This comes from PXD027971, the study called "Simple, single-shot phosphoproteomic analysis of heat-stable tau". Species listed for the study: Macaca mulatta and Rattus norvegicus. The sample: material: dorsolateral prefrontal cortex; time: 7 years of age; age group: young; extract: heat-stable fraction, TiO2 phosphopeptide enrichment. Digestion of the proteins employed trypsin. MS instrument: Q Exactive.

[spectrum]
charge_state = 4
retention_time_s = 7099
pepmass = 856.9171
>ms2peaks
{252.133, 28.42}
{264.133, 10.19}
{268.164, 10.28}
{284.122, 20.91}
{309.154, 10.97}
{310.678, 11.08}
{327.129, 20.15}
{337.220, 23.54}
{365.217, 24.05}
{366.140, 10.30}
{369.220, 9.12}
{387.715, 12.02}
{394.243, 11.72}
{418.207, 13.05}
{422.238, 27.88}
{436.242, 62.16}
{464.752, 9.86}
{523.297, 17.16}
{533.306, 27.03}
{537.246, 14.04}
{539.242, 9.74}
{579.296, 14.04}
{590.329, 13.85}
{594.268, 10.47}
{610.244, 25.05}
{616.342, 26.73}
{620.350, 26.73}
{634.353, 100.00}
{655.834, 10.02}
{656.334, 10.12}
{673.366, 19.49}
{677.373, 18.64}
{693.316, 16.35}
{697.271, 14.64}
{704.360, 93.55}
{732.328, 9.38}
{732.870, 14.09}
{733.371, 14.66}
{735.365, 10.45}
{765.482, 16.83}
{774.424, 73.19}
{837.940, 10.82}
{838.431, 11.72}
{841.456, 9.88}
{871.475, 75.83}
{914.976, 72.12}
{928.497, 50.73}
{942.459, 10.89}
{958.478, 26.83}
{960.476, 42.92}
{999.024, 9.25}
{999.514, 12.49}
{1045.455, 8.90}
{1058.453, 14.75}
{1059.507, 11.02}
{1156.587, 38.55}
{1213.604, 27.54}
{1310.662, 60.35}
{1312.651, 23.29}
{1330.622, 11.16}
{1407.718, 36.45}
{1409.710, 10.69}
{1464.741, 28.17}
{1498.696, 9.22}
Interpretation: VVS(+79.97)PPATPDNPADSPAPGPLGPPGPMGPPGPPGPPR [0.98]
Molecular formula: C150H231N40O48PS
Monoisotopic mass: 3423.6323 Da
Mass error: +2.0 ppm
Matched intensity: 78%
Backbone bonds with an ion: 18 of 35
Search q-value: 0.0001
Neutral mass: 3423.639 Da
Ion assignments:
252.133 → PGP internal
268.164 → b3-98
284.122 → PAD internal
309.154 → GPPG internal
310.678 → y6(2+)
327.129 → PDN internal
365.217 → b4-98
366.140 → b3
369.220 → y3
387.715 → y8(2+)
422.238 → PGPLG internal
436.242 → y9(2+)
464.752 → y10(2+)
523.297 → y5
533.306 → b6-98
537.246 → PPGPMG internal
539.242 → PADSPA internal
610.244 → PDNPAD internal
620.350 → y6
634.353 → b7-98
655.834 → y14(2+)
656.334 → y14(2+) isotope
677.373 → y7
704.360 → y15(2+)
732.328 → b7
732.870 → y16(2+)
733.371 → y16(2+) isotope
774.424 → y8
837.940 → y18(2+)
871.475 → y9
914.976 → y20(2+)
928.497 → y10
960.476 → b10-98
999.024 → y22(2+)
1058.453 → b10
1156.587 → y12
1213.604 → y13
1310.662 → y14
1330.622 → b14-98
1407.718 → y15
1464.741 → y16